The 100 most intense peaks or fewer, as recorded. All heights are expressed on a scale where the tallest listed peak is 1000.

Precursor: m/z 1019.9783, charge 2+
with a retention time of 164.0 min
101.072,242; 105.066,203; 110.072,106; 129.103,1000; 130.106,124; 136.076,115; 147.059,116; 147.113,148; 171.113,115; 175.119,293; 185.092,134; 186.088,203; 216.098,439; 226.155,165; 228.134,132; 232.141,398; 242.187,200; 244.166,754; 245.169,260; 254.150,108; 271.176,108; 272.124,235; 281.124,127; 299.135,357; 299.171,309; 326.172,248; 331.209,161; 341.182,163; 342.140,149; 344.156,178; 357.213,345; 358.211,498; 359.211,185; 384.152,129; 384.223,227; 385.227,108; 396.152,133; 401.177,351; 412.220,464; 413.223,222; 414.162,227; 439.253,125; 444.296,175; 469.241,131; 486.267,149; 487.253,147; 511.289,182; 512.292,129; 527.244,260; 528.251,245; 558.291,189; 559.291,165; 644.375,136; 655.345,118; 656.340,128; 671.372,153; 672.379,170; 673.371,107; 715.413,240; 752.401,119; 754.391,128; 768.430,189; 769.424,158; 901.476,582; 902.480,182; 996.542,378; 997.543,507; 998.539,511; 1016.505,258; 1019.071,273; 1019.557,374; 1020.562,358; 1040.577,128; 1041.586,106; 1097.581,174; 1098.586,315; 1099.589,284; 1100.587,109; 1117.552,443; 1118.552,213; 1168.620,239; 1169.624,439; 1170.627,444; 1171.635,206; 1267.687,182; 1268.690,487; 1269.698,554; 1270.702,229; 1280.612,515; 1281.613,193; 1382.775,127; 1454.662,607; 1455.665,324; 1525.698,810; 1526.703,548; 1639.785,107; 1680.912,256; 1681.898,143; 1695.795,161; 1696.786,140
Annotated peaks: 175.119 (y1 +R) | 232.141 (y2 +G) | 331.209 (y3 +V) | 444.296 (y4 +L) | 644.375 (y6 +AE) | 715.413 (y7 +A) | 901.476 (y9 +GE) | 1016.505 (y10 +D) | 1117.552 (y11 +T) | 1280.612 (y12 +Y) | 1454.662 (y13 +C(pam)) | 1525.698 (y14 +A) | 1695.795 (y16 +GI) | 216.098 (b2 +SQ) | 344.156 (b3 +Q) | 401.177 (b4 +G) | 384.152 (b4-NH3) | 272.124 (int EAA) | 299.171 (int QGI) | 101.072 (imm(Q)) | 136.076 (imm(Y)) | 902.480 (y9 13C) | 1118.552 (y11 13C) | 1281.613 (y12 13C) | 1455.665 (y13 13C) | 1526.703 (y14 13C) | 1696.786 (y16 13C)
Call: SQQGIAC(pam)YTDGEAAELVGR, favoured, 75%
Neutral mass: 2037.942 Da

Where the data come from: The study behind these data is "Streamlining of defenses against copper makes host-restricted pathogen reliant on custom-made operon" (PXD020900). The sample was taken from Bordetella bronchiseptica. The sample: material: cells; medium: Stainer-Scholte medium. Digest: trypsin. Spectra were acquired on Q Exactive.